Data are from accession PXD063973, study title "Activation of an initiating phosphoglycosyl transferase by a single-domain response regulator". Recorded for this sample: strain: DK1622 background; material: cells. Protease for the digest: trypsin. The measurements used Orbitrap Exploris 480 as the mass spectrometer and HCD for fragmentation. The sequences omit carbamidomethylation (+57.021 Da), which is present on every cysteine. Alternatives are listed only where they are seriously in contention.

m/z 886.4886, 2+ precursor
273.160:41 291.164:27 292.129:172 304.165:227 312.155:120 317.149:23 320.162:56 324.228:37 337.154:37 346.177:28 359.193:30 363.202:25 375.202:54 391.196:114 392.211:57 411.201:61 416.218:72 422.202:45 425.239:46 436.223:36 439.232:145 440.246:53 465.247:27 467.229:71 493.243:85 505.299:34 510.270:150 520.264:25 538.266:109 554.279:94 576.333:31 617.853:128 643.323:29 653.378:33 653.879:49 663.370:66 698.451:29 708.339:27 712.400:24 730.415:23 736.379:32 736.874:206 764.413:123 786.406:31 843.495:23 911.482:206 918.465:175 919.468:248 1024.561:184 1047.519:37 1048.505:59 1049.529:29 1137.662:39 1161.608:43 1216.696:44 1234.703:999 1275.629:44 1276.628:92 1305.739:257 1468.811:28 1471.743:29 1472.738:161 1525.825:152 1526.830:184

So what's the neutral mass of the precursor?
The expression (m/z − 1.00728) × 2 evaluates to 1770.963 Da.

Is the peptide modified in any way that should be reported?
No reportable modification.

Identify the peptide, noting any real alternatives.
FVGYAPILFTSALTGSK (confident)

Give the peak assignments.
291.164,y3
392.211,y4
505.299,y5
576.333,y6
663.370,y7
764.413,y8
911.482,y9
1024.561,y10
1137.662,y11
1234.703,y12
617.853,y12++
1305.739,y13
653.378,y13++
1468.811,y14
1525.825,y15
304.165,b3
467.229,b4
538.266,b5
273.160,y3-H2O
1216.696,y12-H2O
520.264,b5-H2O
439.232,a4
510.270,a5
292.129,internal GYA
320.162,internal VGY
324.228,internal PIL
359.193,internal LTGS
391.196,internal VGYA
653.879,y13++ iso1
1526.830,y15 iso1